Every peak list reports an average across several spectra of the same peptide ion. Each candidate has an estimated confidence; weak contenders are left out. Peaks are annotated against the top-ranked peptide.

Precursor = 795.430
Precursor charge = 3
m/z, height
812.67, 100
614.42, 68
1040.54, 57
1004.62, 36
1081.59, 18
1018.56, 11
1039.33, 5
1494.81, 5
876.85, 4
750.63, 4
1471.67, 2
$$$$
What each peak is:
  614.42 y2
  1018.56 y5
  1004.62 b6
  1494.81 b10
  812.67 b11++
  876.85 b12-H2O++
Proposed peptide: (itraq8)-FNEPVLSQFQEFYK(itraq8)
Confidence: 0.90
PTMs: an iTRAQ 8-plex tag on the N-terminus and an iTRAQ 8-plex tag on K14
Chemical formula: C99[13C]14H166N24[15N]2O30
Protein: Probable phosphoribosylformylglycinamidine synthase, chloroplastic/mitochondrial (At1g74260, Q9M8D3)
Protein positions: 1212-1225
Stretches of unproven order: F1-L6, S7-F9, Y13-K14

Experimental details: The specimen is from Arabidopsis thaliana. Tandem mass spectra were obtained by CID. Fragment tolerance: 0.5 m/z.